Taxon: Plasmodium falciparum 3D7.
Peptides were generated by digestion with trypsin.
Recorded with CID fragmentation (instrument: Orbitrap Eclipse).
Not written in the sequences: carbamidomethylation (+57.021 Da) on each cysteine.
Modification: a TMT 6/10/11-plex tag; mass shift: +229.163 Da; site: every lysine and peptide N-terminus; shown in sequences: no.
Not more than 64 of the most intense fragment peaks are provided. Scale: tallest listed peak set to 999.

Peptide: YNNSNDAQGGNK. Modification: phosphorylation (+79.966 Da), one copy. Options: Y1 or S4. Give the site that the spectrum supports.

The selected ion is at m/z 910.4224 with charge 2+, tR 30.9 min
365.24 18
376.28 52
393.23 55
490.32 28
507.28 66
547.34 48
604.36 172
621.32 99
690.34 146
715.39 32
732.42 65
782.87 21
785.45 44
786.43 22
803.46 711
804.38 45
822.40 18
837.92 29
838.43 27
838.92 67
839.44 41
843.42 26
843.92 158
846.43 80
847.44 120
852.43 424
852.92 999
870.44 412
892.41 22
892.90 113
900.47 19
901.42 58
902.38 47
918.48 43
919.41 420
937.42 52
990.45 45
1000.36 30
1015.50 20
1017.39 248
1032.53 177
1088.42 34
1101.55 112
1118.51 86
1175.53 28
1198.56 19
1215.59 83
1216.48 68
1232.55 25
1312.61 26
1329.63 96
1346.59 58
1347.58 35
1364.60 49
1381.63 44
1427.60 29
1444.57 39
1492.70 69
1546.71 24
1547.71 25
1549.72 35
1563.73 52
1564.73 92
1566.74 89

The observation of b1 at 393.23, b2 at 507.28 and b3 at 621.32 is consistent with S4 and inconsistent with Y1. It sits on S4: YNNS(+79.97)NDAQGGNK.

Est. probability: 99%
Peak identities:
mz,ion
376.28,y1
490.32,y2
547.34,y3
604.36,y4
732.42,y5
803.46,y6
918.48,y7
1032.53,y8
1427.60,y11
393.23,b1
507.28,b2
621.32,b3
1017.39,b6
1088.42,b7
1216.48,b8
1444.57,b11
715.39,y5-NH3
786.43,y6-NH3
900.47,y7-H2O
1015.50,y8-NH3
1101.55,y9-H3PO4
1215.59,y10-H3PO4
1329.63,y11-H3PO4
690.34,b4-H3PO4
804.38,b5-H3PO4
919.41,b6-H3PO4
1000.36,b6-NH3
990.45,b7-H3PO4
1118.51,b8-H3PO4
1175.53,b9-H3PO4
1232.55,b10-H3PO4
1346.59,b11-H3PO4
365.24,a1
901.42,precursor-H2O^2